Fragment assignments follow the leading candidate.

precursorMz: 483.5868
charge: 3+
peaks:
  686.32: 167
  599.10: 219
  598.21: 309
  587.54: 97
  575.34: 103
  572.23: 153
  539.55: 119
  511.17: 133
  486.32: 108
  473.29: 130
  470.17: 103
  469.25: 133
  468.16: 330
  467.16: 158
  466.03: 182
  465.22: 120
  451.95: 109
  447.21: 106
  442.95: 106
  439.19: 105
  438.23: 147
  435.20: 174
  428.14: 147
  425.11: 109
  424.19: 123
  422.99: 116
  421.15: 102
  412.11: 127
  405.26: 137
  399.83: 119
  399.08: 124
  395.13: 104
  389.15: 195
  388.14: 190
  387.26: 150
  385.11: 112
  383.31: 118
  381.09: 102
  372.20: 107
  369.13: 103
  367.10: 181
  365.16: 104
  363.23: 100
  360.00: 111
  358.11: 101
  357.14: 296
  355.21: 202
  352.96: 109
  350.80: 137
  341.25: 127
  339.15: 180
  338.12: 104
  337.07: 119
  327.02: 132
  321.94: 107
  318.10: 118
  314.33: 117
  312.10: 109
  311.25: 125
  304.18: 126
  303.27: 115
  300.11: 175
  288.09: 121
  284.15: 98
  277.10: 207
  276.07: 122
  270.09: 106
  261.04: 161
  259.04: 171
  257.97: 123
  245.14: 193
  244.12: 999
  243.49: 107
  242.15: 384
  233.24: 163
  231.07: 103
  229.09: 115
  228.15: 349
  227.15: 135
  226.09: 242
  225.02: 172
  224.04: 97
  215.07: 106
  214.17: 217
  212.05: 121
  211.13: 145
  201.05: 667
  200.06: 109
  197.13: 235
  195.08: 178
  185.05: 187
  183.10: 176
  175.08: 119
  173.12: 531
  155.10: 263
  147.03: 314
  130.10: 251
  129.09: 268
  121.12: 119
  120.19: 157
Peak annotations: 147.03 is y1, 173.12 is a2, 201.05 is b2, 244.12 is y2, 300.11 is b3, 357.14 is y3, 358.11 is y3 13C, 428.14 is b4, 468.16 is y4-NH3, 469.25 is y4-NH3 13C, 511.17 is y8++, 598.21 is y5
What it could be:
- AEVQM[Oxidation]EFIQLPK | high
Modified residues: oxidation on M5
Elemental formula: C65H105N15O20S
Precursor error: +0.3 ppm
Intensity explained: 24%
Bond coverage: 7 of 11
Precursor neutral mass: 1447.739 Da

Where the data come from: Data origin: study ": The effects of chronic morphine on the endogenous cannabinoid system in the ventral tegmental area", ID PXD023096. The sample under study is from Rattus norvegicus. The sample: strain: Sprague Dawley; material: ventral tegmental area tissue; extract: RIPA lysate, SDS-PAGE in-gel trypsin digest. MS/MS acquired on Orbitrap Fusion Lumos. MS2 resolution: low (0.5 m/z tolerance).